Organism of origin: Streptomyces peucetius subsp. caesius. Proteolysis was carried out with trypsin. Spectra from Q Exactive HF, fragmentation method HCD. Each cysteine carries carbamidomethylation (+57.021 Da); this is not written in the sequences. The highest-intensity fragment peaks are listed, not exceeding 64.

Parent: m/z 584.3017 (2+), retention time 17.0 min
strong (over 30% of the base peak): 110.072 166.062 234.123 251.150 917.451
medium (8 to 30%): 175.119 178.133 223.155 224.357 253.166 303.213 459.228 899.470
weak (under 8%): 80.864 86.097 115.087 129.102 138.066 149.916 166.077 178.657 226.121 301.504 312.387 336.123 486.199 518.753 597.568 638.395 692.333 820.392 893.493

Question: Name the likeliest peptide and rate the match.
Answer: IHPQEMEKR [99%]

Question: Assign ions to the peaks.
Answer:
y(1)+: 175.119
y(2)+: 303.213
y(5)+: 692.333
y(6)+: 820.392
y(7)+: 917.451
y(7)++: 459.228
b(2)+: 251.150
y(8)-H2O++: 518.753
a(2)+: 223.155
int. PQEM: 486.199
immonium L/I: 86.097
immonium H: 110.072